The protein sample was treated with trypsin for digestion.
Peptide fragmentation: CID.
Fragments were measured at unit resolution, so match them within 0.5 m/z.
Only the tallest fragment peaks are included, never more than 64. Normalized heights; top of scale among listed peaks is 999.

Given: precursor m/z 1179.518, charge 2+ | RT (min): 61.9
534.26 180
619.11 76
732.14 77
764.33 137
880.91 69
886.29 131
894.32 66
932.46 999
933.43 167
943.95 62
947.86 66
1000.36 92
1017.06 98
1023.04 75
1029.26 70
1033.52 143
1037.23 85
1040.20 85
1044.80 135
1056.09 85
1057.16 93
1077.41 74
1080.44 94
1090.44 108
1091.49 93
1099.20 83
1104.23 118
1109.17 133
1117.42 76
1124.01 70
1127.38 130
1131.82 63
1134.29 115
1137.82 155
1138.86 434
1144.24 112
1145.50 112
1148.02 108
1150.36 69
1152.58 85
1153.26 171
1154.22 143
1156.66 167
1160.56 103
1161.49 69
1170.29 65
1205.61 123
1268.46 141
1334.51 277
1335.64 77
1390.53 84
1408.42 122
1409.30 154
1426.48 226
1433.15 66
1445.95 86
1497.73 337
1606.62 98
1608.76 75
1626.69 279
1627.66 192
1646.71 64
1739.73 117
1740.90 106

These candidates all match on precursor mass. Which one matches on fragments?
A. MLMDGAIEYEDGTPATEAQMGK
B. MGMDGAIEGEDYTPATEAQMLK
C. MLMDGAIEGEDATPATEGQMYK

Choice A (MLMDGAIEYEDGTPATEAQMGK). Matched b and y fragment ions: 16 for A, 0 for B and 7 for C.

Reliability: confident
Peak annotations: y5+ = 534.26; b6+ = 619.11; y7+ = 764.33; y9+ = 932.46; y9+ M+1 = 933.43; y10+ = 1033.52; y11+ = 1090.44; y11+ M+1 = 1091.49; y12+ = 1205.61; b11+ = 1268.46; y13+ = 1334.51; y13+ M+1 = 1335.64; b13+ = 1426.48; y14+ = 1497.73; y15-H2O+ = 1608.76; y15+ = 1626.69; y15+ M+1 = 1627.66; y16+ = 1739.73; y16+ M+1 = 1740.90